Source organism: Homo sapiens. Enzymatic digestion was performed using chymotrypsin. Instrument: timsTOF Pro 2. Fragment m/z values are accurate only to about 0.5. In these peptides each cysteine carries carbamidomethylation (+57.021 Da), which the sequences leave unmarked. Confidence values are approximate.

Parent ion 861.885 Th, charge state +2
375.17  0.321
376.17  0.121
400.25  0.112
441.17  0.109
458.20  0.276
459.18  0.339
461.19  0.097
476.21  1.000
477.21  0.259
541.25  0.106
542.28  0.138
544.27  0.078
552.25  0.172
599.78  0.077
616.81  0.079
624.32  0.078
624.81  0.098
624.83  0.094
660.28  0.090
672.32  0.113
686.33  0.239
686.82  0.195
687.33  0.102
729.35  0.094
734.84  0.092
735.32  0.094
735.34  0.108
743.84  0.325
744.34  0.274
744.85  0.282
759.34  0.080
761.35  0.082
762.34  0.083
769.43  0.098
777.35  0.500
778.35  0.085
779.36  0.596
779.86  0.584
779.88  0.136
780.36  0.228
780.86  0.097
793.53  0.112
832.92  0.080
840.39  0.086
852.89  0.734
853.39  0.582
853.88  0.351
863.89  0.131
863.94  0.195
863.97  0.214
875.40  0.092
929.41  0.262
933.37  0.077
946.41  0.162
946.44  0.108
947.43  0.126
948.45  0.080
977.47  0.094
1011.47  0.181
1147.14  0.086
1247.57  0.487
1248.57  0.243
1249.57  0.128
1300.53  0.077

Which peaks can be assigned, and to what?
y5+ 552.25
y7+ 777.35
y12+ 1247.57
y12++ 624.32
b3+ 375.17
b4+ 476.21
b6+ 660.28
b8+ 875.40
b9+ 946.41
b12+ 1300.53
b14++ 743.84
b15++ 779.36
y7-H2O+ 759.34
b4-H2O+ 458.20
b4-NH3+ 459.18
b7-H2O+ 729.35
b9-NH3+ 929.41
precursor-H2O++ 852.89
b4+ iso1 477.21
y7+ iso1 778.35
y12+ iso1 1248.57

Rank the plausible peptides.
QDMTPSSKAPQEADAF 99%

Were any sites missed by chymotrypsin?
No site was missed.

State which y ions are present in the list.
y5, y7 and y12.

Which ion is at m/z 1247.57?
The identity of the m/z 1247.57 peak is y12+: the last 12 residues (PSSKAPQEADAF), charge 1+.

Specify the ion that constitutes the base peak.
The m/z 476.21 peak is b4+, meaning the first 4 residues (QDMT), charge 1+.